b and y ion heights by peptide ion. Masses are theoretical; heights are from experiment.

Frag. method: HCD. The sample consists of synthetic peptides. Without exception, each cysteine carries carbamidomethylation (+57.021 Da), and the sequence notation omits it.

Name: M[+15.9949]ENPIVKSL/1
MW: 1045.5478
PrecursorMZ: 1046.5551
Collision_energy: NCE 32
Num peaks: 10
277.085 57 b2
347.229 27 y3
391.128 100 b3
446.297 18 y4
488.181 27 b4
601.265 56 b5
656.434 44 y6
700.333 40 b6
770.477 11 y7
915.460 14 b8

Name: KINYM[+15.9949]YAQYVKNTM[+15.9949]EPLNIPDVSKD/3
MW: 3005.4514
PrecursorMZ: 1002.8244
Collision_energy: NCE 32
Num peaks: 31
242.186 5 b2
262.140 28 y2
349.172 34 y3
356.229 7 b3
448.240 19 y4
514.747 2 b8²⁺
519.293 7 b4
549.295 4 y10²⁺
563.267 6 y5
596.279 2 b9²⁺
645.813 1 b10²⁺
660.320 100 y6
666.328 6 b5
766.882 3 b12²⁺
773.404 12 y7
817.406 4 b13²⁺
829.391 6 b6
858.927 5 y15²⁺
887.447 7 y8
900.428 9 b7
955.445 7 b15²⁺
1000.531 3 y9
1028.487 11 b8
1054.022 3 y18²⁺
1060.513 3 b17²⁺
1097.584 18 y10
1117.535 3 b18²⁺
1174.077 3 b19²⁺
1191.550 7 b9
1226.626 8 y11
1290.619 8 b10

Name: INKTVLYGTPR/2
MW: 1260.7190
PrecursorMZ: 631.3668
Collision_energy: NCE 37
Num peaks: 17
175.119 10 y1
228.134 11 b2
272.172 15 y2
356.229 5 b3
373.219 2 y3
430.241 23 y4
457.277 9 b4
517.803 7 y9²⁺
556.345 4 b5
574.825 1 y10²⁺
593.304 43 y5
706.388 69 y6
805.457 76 y7
906.504 100 y8
990.562 2 b9
1034.599 22 y9
1148.642 4 y10

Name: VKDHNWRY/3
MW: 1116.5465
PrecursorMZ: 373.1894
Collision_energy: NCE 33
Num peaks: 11
182.081 10 y1
297.653 2 b5²⁺
338.182 22 y2
388.185 52 y5²⁺
445.699 18 y6²⁺
480.257 2 b4
509.746 35 y7²⁺
524.262 51 y3
638.305 100 y4
775.363 61 y5
890.390 48 y6

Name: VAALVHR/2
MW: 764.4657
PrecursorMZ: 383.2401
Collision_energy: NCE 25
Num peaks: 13
171.113 50 b2
175.119 10 y1
242.150 22 b3
262.669 10 y4²⁺
298.187 40 y5²⁺
312.178 14 y2
333.706 33 y6²⁺
355.234 6 b4
411.246 38 y3
524.330 30 y4
591.361 1 b6
595.367 100 y5
666.405 49 y6

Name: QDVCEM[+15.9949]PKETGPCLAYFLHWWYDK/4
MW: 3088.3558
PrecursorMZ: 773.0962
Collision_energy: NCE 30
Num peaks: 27
147.113 55 y1
244.093 52 b2
262.140 45 y2
343.161 23 b3
425.203 57 y3
467.714 50 y6²⁺
597.790 30 y8²⁺
600.285 27 y13³⁺
611.282 48 y4
646.268 11 b11²⁺
679.322 45 y9²⁺
714.840 34 y10²⁺
771.038 55 y18³⁺
771.382 80 y11²⁺
797.362 91 y5
863.064 25 y20³⁺
899.924 43 y13²⁺
916.408 50 y21³⁺
928.435 50 y14²⁺
934.421 100 y6
978.959 11 y15²⁺
1043.480 32 y16²⁺
1047.505 61 y7
1156.054 30 y18²⁺
1194.573 68 y8
1357.636 50 y9
1428.674 25 y10

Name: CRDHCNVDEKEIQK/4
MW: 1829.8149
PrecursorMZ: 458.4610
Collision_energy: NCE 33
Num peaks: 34
147.113 27 y1
259.153 4 y4²⁺
275.171 15 y2
285.116 15 b4²⁺
317.139 4 b2
323.200 7 y5²⁺
365.131 23 b5²⁺
387.721 16 y6²⁺
388.255 14 y3
422.153 80 b6²⁺
432.166 22 b3
445.235 3 y7²⁺
471.687 26 b7²⁺
481.863 8 b11³⁺
494.769 3 y8²⁺
517.298 31 y4
519.558 4 b12³⁺
529.201 100 b8²⁺
551.791 2 y9²⁺
562.244 2 b13³⁺
569.225 41 b4
593.722 20 b9²⁺
631.806 4 y10²⁺
645.393 5 y5
657.769 5 b10²⁺
722.291 7 b11²⁺
729.256 5 b5
774.436 2 y6
778.833 1 b12²⁺
843.298 4 b6
889.463 4 y7
942.367 2 b7
1057.394 3 b8
1186.436 2 b9

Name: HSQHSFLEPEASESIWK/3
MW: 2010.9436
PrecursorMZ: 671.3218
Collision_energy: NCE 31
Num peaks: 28
147.113 12 y1
225.098 7 b2
245.611 12 b4²⁺
289.128 54 b5²⁺
333.192 30 y2
353.157 7 b3
362.662 80 b6²⁺
419.204 56 b7²⁺
446.276 7 y3
483.725 67 b8²⁺
490.216 18 b4
523.761 93 y9²⁺
532.251 9 b9²⁺
533.308 16 y4
577.248 20 b5
596.773 5 b10²⁺
632.291 4 b11²⁺
662.351 11 y5
724.316 29 b6
749.383 27 y6
820.420 50 y7
830.404 4 y14²⁺
837.400 24 b7
949.463 32 y8
966.443 50 b8
1046.515 100 y9
1175.558 10 y10
1288.642 4 y11

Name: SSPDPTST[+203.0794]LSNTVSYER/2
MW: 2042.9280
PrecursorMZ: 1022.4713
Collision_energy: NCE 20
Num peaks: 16
175.119 8 y1
304.162 3 y2
387.151 14 b4
467.225 4 y3
554.257 31 y4
585.251 8 b6
653.325 10 y5
672.284 6 b7
754.373 4 y6
829.399 33 y13²⁺
868.416 15 y7
935.439 100 y15²⁺
955.448 27 y8
1068.532 14 y9
1372.659 3 y10
1657.792 7 y13

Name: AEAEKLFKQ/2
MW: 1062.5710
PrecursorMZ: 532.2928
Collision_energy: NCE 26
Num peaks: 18
147.076 100 y1
201.087 86 b2
272.124 17 b3
275.171 27 y2
401.167 18 b4
422.240 18 y3
432.253 64 y7²⁺
459.258 2 b8²⁺
496.774 36 y8²⁺
529.262 14 b5
535.324 17 y4
642.346 37 b6
663.419 23 y5
789.414 46 b7
792.461 26 y6
863.499 74 y7
917.509 44 b8
992.541 4 y8

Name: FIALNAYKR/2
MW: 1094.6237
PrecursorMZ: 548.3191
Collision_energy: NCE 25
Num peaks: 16
175.119 7 y1
261.160 34 b2
303.214 1 y2
326.182 2 y5²⁺
332.197 21 b3
382.724 5 y6²⁺
418.243 50 y7²⁺
445.281 2 b4
466.277 5 y3
474.785 18 y8²⁺
537.314 7 y4
559.324 1 b5
630.361 1 b6
651.357 30 y5
764.441 24 y6
835.478 100 y7

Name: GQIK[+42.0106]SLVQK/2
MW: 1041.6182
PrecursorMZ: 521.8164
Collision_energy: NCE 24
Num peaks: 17
147.113 19 y1
186.087 99 b2
275.171 19 y2
299.171 25 b3
372.734 2 y6²⁺
374.240 15 y3
429.276 71 y7²⁺
469.277 19 b4
487.324 9 y4
493.306 6 y8²⁺
556.309 4 b5
574.356 64 y5
669.393 6 b6
744.461 98 y6
768.461 8 b7
857.545 100 y7
896.520 8 b8

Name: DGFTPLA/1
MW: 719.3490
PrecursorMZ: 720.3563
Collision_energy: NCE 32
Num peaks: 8
173.056 1 b2
203.139 11 y2
300.192 100 y3
320.124 18 b3
401.239 14 y4
421.172 16 b4
518.225 4 b5
631.309 1 b6

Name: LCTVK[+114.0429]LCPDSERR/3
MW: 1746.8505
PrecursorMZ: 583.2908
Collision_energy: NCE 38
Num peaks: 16
166.114 11 y2²⁺
175.119 66 y1
274.122 20 b2
274.151 22 y4²⁺
331.220 16 y2
380.191 13 y6²⁺
460.206 25 y7²⁺
516.748 41 y8²⁺
547.295 26 y4
637.817 59 y9²⁺
687.351 37 y10²⁺
737.875 100 y11²⁺
759.374 11 y6
817.891 66 y12²⁺
919.405 8 y7
1032.489 9 y8